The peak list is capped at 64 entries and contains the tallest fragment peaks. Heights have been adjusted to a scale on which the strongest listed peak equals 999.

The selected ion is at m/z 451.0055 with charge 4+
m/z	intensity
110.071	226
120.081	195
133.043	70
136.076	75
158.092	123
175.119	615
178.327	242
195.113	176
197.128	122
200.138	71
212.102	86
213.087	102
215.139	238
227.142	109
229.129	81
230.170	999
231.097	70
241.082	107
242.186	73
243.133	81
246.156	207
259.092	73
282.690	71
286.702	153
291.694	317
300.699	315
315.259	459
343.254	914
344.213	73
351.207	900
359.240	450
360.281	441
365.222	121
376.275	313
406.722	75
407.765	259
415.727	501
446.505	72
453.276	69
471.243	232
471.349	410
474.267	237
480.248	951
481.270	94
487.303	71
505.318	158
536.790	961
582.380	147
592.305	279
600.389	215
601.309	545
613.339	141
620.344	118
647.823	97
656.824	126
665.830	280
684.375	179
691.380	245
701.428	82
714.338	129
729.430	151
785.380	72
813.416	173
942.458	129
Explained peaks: y1 = 175.119, y2 = 246.156, y3 = 359.240, y4 = 474.267, y6++ = 351.207, y7++ = 415.727, y8++ = 480.248, y9++ = 536.790, y10++ = 601.309, y11++ = 665.830, b2 = 471.349, b3 = 600.389, b3++ = 300.699, b4 = 729.430, b4++ = 365.222, y1-NH3 = 158.092, y2-NH3 = 229.129, y5-NH3 = 613.339, y6-NH3 = 684.375, y7-NH3 = 813.416, y7-H2O++ = 406.722, y8-NH3 = 942.458, y8-H2O++ = 471.243, y10-H2O++ = 592.305, y11-H2O++ = 656.824, b3-H2O = 582.380, b3-H2O++ = 291.694, prec-H2O++++ = 446.505, int. EL-CO = 215.139, int. EE-CO = 231.097, int. EE-H2O = 241.082, int. EL = 243.133, int. EE = 259.092, int. K[+229.1629]E = 487.303, tag ion = 230.170
Call: LK[+229.1629]EELEEARDIAR [0.99]
Molecular formula: C74[13C]4H134N21[15N]O26 | Calculated monoisotopic mass: 1799.9944 Da | Precursor error: -0.8 ppm | Cleavages seen: 10 of 12 | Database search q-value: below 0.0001 | Protein's organism: Homo sapiens | Neutral mass: 1799.993 Da

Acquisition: Sample organism: Homo sapiens. Sample details: material: cultured cells. The protease used was trypsin. Instrument and fragmentation method: Orbitrap Fusion Lumos, HCD.